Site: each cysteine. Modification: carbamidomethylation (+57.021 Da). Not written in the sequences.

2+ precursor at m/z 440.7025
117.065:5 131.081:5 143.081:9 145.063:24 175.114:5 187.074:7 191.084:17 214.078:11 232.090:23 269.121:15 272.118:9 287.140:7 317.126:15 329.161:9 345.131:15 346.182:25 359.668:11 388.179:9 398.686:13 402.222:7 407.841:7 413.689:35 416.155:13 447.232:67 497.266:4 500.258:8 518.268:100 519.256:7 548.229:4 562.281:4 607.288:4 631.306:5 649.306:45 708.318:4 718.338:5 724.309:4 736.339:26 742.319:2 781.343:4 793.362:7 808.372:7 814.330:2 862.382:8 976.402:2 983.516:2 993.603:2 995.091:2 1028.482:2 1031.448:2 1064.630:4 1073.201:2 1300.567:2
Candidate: SGSMATGNR (0.99)
PTMs: none | Calculated mass: 879.3869 Da | Error: +4.1 ppm | Bonds covered: 6 of 8 | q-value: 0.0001 | From protein: Calcium-activated chloride channel regulator 1 (CLCA1, A8K7I4) | Position in protein: 314-322 | Neutral mass: 879.390 Da
Peak assignments: a2+ at 117.065, b2+ at 145.063, b3+ at 232.090, y3+ at 346.182, y7-H2O++ at 359.668, y8-H2O++ at 388.179, b5-H2O+ at 416.155, y4+ at 447.232, y5-H2O+ at 500.258, y5+ at 518.268, y6+ at 649.306, y7-H2O+ at 718.338, y7+ at 736.339, y8+ at 793.362

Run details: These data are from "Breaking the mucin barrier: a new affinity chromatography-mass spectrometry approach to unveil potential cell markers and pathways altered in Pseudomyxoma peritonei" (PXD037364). Species listed for the study: Homo sapiens and Trypanosoma cruzi cruzi. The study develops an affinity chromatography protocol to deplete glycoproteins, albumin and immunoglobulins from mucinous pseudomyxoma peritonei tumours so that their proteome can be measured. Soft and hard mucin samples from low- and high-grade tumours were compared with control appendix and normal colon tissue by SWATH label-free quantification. The digest was prepared with trypsin. Mass spectrometer: TripleTOF 6600.